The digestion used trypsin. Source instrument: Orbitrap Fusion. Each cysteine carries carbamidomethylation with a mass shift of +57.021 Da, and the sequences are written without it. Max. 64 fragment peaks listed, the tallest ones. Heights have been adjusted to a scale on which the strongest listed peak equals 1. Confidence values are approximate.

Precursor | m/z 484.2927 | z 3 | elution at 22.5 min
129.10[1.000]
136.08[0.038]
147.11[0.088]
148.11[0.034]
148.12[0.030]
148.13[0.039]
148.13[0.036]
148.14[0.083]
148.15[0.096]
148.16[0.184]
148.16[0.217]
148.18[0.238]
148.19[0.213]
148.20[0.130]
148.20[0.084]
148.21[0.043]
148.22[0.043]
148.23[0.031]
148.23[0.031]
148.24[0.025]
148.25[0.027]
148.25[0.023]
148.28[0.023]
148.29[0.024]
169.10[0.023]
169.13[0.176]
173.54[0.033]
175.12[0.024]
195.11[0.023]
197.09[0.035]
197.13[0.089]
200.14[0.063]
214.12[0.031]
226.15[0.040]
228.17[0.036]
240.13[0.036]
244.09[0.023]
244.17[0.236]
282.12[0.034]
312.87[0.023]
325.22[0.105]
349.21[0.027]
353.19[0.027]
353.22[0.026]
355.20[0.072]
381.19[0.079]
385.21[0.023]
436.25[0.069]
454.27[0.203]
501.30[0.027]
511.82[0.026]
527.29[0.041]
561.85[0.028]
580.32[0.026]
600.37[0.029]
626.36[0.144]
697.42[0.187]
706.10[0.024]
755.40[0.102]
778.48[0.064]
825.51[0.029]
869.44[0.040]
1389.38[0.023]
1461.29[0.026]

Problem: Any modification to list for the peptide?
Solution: The answer is no.

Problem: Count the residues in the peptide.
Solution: Length: 13 residues.

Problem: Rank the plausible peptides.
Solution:
1. AKETPVKPVKEPK, firm

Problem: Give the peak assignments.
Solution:
- 147.11: y1 +K
- 244.17: y2 +P
- 501.30: y4 +KE
- 600.37: y5 +V
- 697.42: y6 +P
- 349.21: y6++
- 825.51: y7 +K
- 561.85: y10++ +TPV
- 200.14: b2 +AK
- 527.29: b5 +ETP
- 129.10: y1-H2O
- 226.15: y2-H2O
- 355.20: y3-H2O

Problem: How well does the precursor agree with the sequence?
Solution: m/z (calc) = 484.2924; error = +0.5 ppm.

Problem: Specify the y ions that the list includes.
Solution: y1, y2, y4, y5, y6, y7 and y10.

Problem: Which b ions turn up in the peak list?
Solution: b2 and b5.

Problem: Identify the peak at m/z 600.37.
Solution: m/z 600.37: y5, the last 5 residues (VKEPK), charge 1+.